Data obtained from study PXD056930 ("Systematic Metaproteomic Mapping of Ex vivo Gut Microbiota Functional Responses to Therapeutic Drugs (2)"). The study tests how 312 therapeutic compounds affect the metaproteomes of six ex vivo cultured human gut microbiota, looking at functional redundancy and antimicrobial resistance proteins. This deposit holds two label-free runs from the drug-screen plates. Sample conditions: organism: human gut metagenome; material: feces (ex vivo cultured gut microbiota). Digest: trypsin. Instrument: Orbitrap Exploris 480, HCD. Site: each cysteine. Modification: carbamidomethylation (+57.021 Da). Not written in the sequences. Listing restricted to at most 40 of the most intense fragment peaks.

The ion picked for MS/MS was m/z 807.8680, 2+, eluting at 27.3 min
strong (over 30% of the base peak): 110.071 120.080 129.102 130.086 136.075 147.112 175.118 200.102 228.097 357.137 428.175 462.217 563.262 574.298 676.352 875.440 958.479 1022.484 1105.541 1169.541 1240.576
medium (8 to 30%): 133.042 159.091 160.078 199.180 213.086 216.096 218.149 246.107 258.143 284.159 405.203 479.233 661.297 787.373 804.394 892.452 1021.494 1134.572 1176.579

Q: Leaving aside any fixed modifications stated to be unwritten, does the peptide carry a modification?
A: Yes, specifically oxidation on M7.

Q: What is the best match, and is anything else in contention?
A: SGTEAFM[Oxidation]AQLTGEEK (99%)

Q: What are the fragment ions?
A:
mz,ion
147.112,y1
405.203,y3
462.217,y4
563.262,y5
676.352,y6
804.394,y7
875.440,y8
1022.484,y9
1169.541,y10
1240.576,y11
246.107,b3
129.102,y1-H2O
130.086,y1-NH3
258.143,y2-H2O
787.373,y7-NH3
958.479,y9-CH4SO
1105.541,y10-CH4SO
1176.579,y11-CH4SO
228.097,b3-H2O
357.137,b4-H2O
428.175,b5-H2O
200.102,int. AQ
120.080,imm. F